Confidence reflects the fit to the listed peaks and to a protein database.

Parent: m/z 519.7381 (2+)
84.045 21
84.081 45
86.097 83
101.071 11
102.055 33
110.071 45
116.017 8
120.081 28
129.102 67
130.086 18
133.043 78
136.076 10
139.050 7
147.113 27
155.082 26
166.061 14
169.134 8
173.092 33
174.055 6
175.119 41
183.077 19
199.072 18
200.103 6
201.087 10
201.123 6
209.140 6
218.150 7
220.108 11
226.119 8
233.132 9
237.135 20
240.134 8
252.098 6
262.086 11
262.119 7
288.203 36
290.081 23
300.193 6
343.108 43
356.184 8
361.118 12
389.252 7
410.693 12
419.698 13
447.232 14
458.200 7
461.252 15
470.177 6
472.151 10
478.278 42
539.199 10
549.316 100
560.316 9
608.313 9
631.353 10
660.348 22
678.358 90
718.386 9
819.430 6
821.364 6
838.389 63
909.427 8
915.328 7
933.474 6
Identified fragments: nothing assigned
First choice: unidentified
Measured neutral mass: 1037.462 Da

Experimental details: The sample was obtained from Borreliella burgdorferi. Sample conditions: run type: fraction series; strain: B31-5A4; extract: total proteome, high pH reversed-phase fractionation; fraction: fraction 9.